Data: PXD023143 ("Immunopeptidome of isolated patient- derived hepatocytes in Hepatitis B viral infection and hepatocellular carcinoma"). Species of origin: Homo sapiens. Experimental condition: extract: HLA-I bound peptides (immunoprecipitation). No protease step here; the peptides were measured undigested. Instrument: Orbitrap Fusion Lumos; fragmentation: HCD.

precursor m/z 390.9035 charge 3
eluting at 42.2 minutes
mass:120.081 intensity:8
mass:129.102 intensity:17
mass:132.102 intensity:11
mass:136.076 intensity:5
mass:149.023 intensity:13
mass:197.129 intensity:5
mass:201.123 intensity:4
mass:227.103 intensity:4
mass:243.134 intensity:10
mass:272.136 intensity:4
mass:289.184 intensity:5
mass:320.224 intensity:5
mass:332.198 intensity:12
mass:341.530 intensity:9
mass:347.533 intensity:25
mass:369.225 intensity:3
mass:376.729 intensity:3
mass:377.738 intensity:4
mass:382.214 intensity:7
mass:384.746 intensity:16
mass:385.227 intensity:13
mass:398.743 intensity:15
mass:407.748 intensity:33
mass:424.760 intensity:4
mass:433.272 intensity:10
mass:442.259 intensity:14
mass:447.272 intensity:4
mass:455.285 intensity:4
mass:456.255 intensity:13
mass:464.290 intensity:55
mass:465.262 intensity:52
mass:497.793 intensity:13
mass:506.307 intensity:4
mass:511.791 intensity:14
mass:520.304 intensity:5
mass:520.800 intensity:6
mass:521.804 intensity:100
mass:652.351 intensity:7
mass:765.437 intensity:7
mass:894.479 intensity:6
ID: KDLRRQLEL
Confidence: almost certain
Molecular formula: C50H91N17O15
Explained intensity: 49%
Cleavages seen: 4 of 8
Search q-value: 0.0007
Protein match: Serine-protein kinase ATM (ATM, Q13315)
Residues: 1615-1623
Protein's organism: Homo sapiens
Annotation:
mass:120.081 intensity:8 ion:?
mass:129.102 intensity:17 ion:?
mass:132.102 intensity:11 ion:y1
mass:136.076 intensity:5 ion:?
mass:149.023 intensity:13 ion:?
mass:197.129 intensity:5 ion:?
mass:201.123 intensity:4 ion:?
mass:227.103 intensity:4 ion:b2-NH3
mass:243.134 intensity:10 ion:y2-H2O
mass:272.136 intensity:4 ion:?
mass:289.184 intensity:5 ion:?
mass:320.224 intensity:5 ion:?
mass:332.198 intensity:12 ion:?
mass:341.530 intensity:9 ion:?
mass:347.533 intensity:25 ion:?
mass:369.225 intensity:3 ion:?
mass:376.729 intensity:3 ion:?
mass:377.738 intensity:4 ion:?
mass:382.214 intensity:7 ion:?
mass:384.746 intensity:16 ion:?
mass:385.227 intensity:13 ion:precursor-NH3^3+
mass:398.743 intensity:15 ion:y6-H2O^2+
mass:407.748 intensity:33 ion:y6^2+
mass:424.760 intensity:4 ion:?
mass:433.272 intensity:10 ion:?
mass:442.259 intensity:14 ion:?
mass:447.272 intensity:4 ion:b7-NH3^2+
mass:455.285 intensity:4 ion:y7-H2O^2+
mass:456.255 intensity:13 ion:?
mass:464.290 intensity:55 ion:y7^2+
mass:465.262 intensity:52 ion:?
mass:497.793 intensity:13 ion:?
mass:506.307 intensity:4 ion:?
mass:511.791 intensity:14 ion:b8-NH3^2+
mass:520.304 intensity:5 ion:b8^2+
mass:520.800 intensity:6 ion:?
mass:521.804 intensity:100 ion:y8^2+
mass:652.351 intensity:7 ion:?
mass:765.437 intensity:7 ion:?
mass:894.479 intensity:6 ion:?